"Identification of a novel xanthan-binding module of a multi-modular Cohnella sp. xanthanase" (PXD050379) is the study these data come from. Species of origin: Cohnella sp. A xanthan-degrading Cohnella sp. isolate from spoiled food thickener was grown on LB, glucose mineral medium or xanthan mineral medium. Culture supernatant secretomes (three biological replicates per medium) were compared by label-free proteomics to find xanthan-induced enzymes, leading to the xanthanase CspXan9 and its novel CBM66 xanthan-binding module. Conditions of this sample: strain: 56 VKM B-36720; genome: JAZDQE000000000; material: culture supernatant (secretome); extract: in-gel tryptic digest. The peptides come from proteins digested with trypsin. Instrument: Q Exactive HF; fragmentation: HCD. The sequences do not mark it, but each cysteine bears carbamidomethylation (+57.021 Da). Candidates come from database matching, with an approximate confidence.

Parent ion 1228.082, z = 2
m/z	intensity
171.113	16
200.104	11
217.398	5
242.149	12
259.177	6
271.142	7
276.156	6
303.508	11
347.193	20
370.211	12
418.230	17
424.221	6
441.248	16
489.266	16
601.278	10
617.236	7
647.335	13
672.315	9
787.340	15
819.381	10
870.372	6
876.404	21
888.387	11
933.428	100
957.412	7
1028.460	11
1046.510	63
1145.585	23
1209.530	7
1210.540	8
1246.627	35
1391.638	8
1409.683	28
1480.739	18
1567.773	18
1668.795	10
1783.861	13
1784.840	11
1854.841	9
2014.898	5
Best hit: AVAQACADTSAYTVIGGGDSAAAAEK, very high
Formula: C101H163N29O40S; Theoretical neutral mass: 2454.1333 Da; Intensity explained: 94%; Protein: Phosphoglycerate kinase (pgk, A0ABT6TPL5); Position in protein: 333-358; Residues the ladder does not order: A1-V2, G18-D19, S20-A21, E25-K26
Peaks accounted for: 276.156 (y(2)) | 347.193 (y(3)) | 418.230 (y(4)) | 489.266 (y(5)) | 647.335 (y(7)) | 819.381 (y(9)) | 876.404 (y(10)) | 933.428 (y(11)) | 1046.510 (y(12)) | 1145.585 (y(13)) | 1246.627 (y(14)) | 1409.683 (y(15)) | 1480.739 (y(16)) | 1567.773 (y(17)) | 1668.795 (y(18)) | 1783.861 (y(19)) | 1854.841 (y(20)) | 2014.898 (y(21)) | 171.113 (b(2)) | 242.149 (b(3)) | 370.211 (b(4)) | 441.248 (b(5)) | 601.278 (b(6)) | 672.315 (b(7)) | 787.340 (b(8)) | 888.387 (b(9)) | 1209.530 (b(12)) | 424.221 (b(5)-17) | 870.372 (b(9)-18) | 957.412 (b(10)-18) | 1028.460 (b(11)-18) | 1391.638 (b(14)-18) | 200.104 (internal AQ) | 271.142 (internal AQA) | 1210.540 (b(12) M+1)